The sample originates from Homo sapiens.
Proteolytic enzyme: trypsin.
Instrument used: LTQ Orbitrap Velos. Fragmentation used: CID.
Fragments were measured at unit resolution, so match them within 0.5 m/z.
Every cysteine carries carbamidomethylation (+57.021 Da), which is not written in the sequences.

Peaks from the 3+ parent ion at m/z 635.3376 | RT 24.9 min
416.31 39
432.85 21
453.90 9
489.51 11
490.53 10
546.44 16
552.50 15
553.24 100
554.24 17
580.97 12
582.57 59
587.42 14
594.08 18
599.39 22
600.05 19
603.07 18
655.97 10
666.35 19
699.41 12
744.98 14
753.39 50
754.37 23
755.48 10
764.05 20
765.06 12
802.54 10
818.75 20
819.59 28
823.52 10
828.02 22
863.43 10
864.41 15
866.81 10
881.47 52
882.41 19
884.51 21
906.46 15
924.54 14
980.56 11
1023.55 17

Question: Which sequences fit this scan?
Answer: K[+8.0142]LQESTQTVQSLHGSSR[+10.0083]
Certainty: very high

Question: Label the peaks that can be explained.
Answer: y4 416.31; b8-18(2+) 453.90; y5 553.24; y5 13C 554.24; y12(2+) 655.97; y6 666.35; y13(2+) 699.41; b13(2+) 744.98; y7 753.39; y7 13C 754.37; y14(2+) 764.05; b7 823.52; y15(2+) 828.02; y8-17 864.41; y8 881.47; y8 13C 882.41; y16(2+) 884.51; b8-18 906.46; b8 924.54; y9 980.56; b9 1023.55

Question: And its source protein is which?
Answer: Serine/threonine-protein kinase MRCK beta (CDC42BPB, Q9Y5S2), residues 460 to 476.

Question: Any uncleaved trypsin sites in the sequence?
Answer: No.

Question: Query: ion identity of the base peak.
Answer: The peak at m/z 553.24 is the ion y5, which here means the last 5 residues (HGSSR), charge 1+.